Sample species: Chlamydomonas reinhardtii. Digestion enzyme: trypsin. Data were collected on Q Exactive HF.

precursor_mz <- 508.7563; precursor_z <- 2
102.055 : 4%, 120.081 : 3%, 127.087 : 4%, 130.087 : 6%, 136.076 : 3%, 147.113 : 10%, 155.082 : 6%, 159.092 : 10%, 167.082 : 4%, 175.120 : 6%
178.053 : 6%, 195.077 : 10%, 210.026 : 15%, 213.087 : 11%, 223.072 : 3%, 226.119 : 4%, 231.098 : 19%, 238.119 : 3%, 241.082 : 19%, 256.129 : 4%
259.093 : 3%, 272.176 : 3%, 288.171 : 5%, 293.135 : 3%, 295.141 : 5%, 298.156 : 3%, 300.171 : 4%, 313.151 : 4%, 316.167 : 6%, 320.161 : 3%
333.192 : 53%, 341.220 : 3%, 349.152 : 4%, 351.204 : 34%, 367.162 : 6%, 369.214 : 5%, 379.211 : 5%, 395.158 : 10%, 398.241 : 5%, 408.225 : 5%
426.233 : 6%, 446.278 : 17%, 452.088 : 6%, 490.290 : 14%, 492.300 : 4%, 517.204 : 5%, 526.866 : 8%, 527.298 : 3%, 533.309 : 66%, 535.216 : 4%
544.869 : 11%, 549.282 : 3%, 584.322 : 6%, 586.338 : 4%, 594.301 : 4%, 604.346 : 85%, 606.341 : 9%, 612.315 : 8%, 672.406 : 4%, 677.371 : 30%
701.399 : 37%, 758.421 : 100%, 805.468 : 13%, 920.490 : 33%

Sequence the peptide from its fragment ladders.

The precursor has m/z 508.7563 and charge 2+, which gives a neutral mass of 1015.498 Da.

y series, C-terminal end first, starting from the mass of water plus a proton (19.018):
y1 147.113: +128.095 = K
y2 333.192: +186.079 = W
y3 446.278: +113.086 = L/I
y4 533.309: +87.031 = S
y5 604.346: +71.037 = A
y6 701.399: +97.053 = P
y7 758.421: +57.022 = G
Last y ion to whole peptide (MH+): 258.08 = a gap consistent with E + E

These steps get as far as [gap 258.08]GPASLWK, leaving the gaps open. I and L are not distinguished.

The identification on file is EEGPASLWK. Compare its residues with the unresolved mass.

EE accounts for the 258.08 gap (calc. 258.085).
The whole peptide comes to 1015.497 Da, against 1015.498 measured.

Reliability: 99%
Peak annotations:
102.055: a1
127.087: internal GP-CO
130.087: y1-NH3
147.113: y1
155.082: internal GP
159.092: immonium W
226.119: internal GPA
231.098: a2
238.119: internal PAS-H2O
241.082: b2-H2O
256.129: internal PAS
259.093: b2
272.176: internal LW-CO
300.171: internal LW
313.151: internal GPAS
316.167: y2-NH3
333.192: y2
351.204: y6++
369.214: internal PASL
395.158: b4-H2O
446.278: y3
533.309: y4
586.338: y5-H2O
604.346: y5
701.399: y6
758.421: y7